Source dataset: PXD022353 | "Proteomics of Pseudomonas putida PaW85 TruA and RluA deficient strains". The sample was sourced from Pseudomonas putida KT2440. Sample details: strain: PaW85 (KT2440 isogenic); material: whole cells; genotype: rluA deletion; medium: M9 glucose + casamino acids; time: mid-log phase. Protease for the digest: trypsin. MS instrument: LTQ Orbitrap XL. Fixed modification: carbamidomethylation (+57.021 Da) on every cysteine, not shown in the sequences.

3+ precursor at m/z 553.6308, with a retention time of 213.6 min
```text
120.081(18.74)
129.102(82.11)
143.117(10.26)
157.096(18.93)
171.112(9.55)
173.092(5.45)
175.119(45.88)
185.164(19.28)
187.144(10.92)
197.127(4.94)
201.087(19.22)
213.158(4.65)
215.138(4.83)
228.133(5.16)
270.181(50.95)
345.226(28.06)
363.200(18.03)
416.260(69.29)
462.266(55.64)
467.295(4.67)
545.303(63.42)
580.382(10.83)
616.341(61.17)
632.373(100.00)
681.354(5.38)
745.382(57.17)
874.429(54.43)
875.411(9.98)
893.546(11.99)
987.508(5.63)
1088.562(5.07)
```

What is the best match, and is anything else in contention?
GVIVAMTLEEAEAAVR
Confidence: 0.99
Other possibilities: none in contention

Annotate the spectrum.
175.119: y1 +R
345.226: y3 +AV
416.260: y4 +A
545.303: y5 +E
616.341: y6 +A
745.382: y7 +E
874.429: y8 +E
987.508: y9 +L
1088.562: y10 +T
157.096: b2 +GV
270.181: b3 +I
129.102: a2
143.117: internal-VA-CO
171.112: internal-VA
173.092: internal-EA-CO
185.164: internal-VI-CO
187.144: internal-TL-CO
197.127: internal-TL-H2O
201.087: internal-EA
213.158: internal-VI
215.138: internal-TL

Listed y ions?
y1, y3, y4, y5, y6, y7, y8, y9 and y10.

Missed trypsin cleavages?
None present.